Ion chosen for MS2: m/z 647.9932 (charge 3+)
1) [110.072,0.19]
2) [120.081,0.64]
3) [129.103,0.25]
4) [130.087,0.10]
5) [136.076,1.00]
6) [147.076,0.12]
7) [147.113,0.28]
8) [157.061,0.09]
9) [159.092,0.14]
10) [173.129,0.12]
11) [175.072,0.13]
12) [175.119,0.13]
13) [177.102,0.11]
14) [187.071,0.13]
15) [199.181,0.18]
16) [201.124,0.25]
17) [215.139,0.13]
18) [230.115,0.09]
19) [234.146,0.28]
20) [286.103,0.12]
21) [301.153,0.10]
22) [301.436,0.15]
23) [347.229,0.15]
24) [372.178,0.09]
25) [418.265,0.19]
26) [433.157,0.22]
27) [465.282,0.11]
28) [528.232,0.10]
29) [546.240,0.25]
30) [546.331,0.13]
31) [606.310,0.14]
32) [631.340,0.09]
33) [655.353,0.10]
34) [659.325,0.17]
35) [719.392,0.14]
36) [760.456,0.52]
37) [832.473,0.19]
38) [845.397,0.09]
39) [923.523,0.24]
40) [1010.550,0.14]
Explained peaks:
y1 +K: 147.113
y2 +S: 234.146
y3 +L: 347.229
y4 +A: 418.265
y5 +Q: 546.331
y7 +LT: 760.456
y8 +Y: 923.523
y9 +S: 1010.550
b2 +SS: 175.072
b4 +EE: 433.157
b5 +I: 546.240
b6 +I: 659.325
b8 +AD: 845.397
y1-H2O: 129.103
y1-NH3: 130.087
y4-NH3++: 201.124
b2-H2O: 157.061
b3-H2O: 286.103
b5-H2O: 528.232
a2: 147.076
internal-AD: 187.071
internal-LT: 215.139
internal-TQ: 230.115
internal-TQA: 301.153
internal-EEI: 372.178
Y immonium: 136.076
Candidate peptides:
* SSEEIIADSSYLTQALSK 99%
Modified residues: none
Matched intensity: 69%
Backbone bonds with an ion: 13 of 17
Protein match: HEAT repeat-containing protein 1 (heatr1, Q7SY48)
Residues whose order the peaks leave open: A7-D8, L12-T13

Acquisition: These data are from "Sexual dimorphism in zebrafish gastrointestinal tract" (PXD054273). The biological source of the sample is Danio rerio. Recorded for this sample: material: gastrointestinal tract. Proteins were digested with trypsin. Acquired on Q Exactive HF with HCD.